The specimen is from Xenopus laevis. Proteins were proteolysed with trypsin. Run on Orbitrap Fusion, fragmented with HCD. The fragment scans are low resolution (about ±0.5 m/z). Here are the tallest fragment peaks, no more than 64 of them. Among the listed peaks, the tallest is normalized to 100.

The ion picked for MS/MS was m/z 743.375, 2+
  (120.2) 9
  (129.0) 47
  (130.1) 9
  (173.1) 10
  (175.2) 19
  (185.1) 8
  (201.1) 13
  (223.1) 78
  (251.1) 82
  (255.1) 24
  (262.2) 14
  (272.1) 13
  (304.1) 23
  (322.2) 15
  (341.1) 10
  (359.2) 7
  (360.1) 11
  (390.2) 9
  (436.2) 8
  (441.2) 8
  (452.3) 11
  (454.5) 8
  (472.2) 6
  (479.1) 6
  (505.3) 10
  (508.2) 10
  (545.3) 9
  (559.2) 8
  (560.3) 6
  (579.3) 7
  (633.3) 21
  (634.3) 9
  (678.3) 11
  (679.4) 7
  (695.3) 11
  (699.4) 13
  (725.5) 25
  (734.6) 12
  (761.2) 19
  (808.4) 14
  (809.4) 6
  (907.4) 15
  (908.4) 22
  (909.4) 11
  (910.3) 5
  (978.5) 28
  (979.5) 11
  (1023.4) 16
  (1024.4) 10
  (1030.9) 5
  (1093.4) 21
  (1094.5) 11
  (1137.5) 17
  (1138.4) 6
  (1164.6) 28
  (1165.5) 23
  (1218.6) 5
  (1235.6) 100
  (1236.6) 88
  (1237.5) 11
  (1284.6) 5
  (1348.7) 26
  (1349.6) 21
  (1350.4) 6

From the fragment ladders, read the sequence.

The precursor m/z of 743.375 at charge 2+ translates to a neutral mass of 1484.735 Da.

The y series is read from the C-terminus and starts from water plus a proton (19.018):
y1 175.2: +156.2 = R
y3 452.3: +277.1 = a gap that may be N + Y (this step gives no order)
y5 695.3: +243.0 = a gap that may be D + K/Q, or E + N, or G + W, or R + S (this step gives no order)
y6 808.4: +113.1 = L/I
y7 907.4: +99.0 = V
y8 978.5: +71.1 = A
y9 1093.4: +114.9 = D
y10 1164.6: +71.2 = A
y11 1235.6: +71.0 = A
y12 1348.7: +113.1 = L/I
Step from the final y ion to the whole peptide (MH+): 137.0 = H

b-ion ladder, read starting at the N-terminus, from a single proton (1.007):
b2 251.1: +250.1 = a gap that may be C + F, or C + M(+15.99), or H + L/I, or S + Y (this step gives no order)
b3 322.2: +71.1 = A
b 508.2: +186.0 = a gap that may be W, or A + D, or E + G, or S + V (this step gives no order)
b 579.3: +71.1 = A
b 678.3: +99.0 = V

Reading, N- to C-terminus: HLAADAVL[gap 243.0][gap 277.1]R (unresolved stretches are given as masses). L is written for L/I.

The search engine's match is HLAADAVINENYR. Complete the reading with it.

The gap of 243.0 is NE, calculated 243.086.
The gap of 277.1 is NY, calculated 277.106.
The peptide's calculated mass is 1484.737 Da.

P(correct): 99%
Ion assignments:
y1 175.2
y3 452.3
y5 695.3
y6 808.4
y7 907.4
y7(2+) 454.5
y8 978.5
y9 1093.4
y10 1164.6
y11 1235.6
y12 1348.7
b2 251.1
b3 322.2
b5 508.2
b6 579.3
b7 678.3
y11-NH3 1218.6
b3-H2O 304.1
a2 223.1
parent-H2O(2+) 734.6
y6 isotope 809.4
y8 isotope 979.5
y9 isotope 1094.5
y10 isotope 1165.5
y11 isotope 1236.6
y12 isotope 1349.6